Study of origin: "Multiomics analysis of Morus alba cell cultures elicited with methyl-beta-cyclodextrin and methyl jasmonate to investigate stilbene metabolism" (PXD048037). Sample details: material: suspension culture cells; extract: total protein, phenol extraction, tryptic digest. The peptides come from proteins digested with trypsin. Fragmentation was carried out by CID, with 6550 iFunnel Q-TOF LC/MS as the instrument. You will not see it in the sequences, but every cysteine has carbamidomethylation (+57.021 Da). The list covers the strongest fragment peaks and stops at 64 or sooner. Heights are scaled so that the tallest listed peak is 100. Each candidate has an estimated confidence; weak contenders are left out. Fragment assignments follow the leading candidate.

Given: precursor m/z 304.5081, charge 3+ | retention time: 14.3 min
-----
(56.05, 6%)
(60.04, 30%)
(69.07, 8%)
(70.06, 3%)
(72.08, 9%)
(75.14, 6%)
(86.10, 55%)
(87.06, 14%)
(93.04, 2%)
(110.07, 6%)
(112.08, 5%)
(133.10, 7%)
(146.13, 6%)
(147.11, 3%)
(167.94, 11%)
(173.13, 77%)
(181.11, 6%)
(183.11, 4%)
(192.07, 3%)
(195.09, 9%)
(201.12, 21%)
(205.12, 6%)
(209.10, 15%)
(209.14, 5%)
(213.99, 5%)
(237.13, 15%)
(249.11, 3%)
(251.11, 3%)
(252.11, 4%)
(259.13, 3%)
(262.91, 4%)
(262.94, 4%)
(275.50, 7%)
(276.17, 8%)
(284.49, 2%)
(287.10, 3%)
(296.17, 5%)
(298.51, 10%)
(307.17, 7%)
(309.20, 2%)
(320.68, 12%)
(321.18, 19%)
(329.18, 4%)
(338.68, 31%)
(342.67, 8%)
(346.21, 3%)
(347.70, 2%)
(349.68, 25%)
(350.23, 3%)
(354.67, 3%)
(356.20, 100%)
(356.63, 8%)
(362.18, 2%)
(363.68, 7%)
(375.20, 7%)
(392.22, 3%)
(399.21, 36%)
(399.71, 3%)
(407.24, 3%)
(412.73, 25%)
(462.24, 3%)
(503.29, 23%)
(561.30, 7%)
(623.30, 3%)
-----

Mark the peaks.
276.17 → y2
503.29 → y5
320.68 → y6^2
356.20 → y7^2
412.73 → y8^2
201.12 → b2
205.12 → b4^2
183.11 → b2-18
60.04 → a1
173.13 → a2
298.51 → prec-18^3
181.11 → int AH-28
195.09 → int HG
209.10 → int AH
252.11 → int HGG
329.18 → int GGLT
86.10 → imm(L/I)
110.07 → imm(H)

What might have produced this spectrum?
SLAHGGLTR (prob. 0.90)

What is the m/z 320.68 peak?
m/z 320.68: y6^2, the last 6 residues (HGGLTR), charge 2+.

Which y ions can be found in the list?
y2, y5, y6, y7 and y8.